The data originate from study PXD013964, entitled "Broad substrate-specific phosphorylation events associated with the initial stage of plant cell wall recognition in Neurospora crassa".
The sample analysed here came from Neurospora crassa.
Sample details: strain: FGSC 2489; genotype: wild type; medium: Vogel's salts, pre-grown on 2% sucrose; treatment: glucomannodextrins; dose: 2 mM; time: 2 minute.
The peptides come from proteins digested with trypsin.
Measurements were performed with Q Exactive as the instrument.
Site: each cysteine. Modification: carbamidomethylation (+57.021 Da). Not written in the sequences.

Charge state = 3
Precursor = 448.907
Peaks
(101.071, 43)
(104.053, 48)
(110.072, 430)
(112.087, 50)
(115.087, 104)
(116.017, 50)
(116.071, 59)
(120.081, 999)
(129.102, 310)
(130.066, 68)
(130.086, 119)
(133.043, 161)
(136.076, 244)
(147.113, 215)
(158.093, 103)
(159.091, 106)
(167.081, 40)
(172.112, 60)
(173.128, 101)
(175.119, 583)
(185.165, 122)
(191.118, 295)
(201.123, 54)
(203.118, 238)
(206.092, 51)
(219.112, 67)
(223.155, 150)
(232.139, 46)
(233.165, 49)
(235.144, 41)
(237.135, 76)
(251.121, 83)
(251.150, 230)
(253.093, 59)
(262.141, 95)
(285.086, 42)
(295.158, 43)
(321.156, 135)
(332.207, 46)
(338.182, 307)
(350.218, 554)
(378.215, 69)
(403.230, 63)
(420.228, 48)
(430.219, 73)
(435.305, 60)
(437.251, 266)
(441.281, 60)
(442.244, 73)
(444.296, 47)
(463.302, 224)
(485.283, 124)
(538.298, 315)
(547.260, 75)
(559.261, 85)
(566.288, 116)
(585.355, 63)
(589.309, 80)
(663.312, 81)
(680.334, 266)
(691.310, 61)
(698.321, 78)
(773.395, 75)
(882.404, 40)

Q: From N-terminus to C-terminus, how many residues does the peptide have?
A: Residues: 11.

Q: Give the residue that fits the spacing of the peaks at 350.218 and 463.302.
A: The residue matching the gap of 113.084 is leucine or isoleucine (L/I), residue mass 113.084.

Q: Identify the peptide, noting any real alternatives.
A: LVHLPSCTVYR
Probability correct: 0.99

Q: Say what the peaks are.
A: 175.119 [y1]; 350.218 [b3]; 110.072 [H immonium]; 538.298 [y4]; 338.182 [y2]; 437.251 [y3]; 136.076 [Y immonium]; 463.302 [b4]; 133.043 [C(cam) immonium]; 321.156 [y2-NH3]; 185.165 [a2]; 158.093 [y1-NH3]; 435.305 [a4]; 112.087 [R-NH3 immonium]; 420.228 [y3-NH3]; 332.207 [b3-H2O]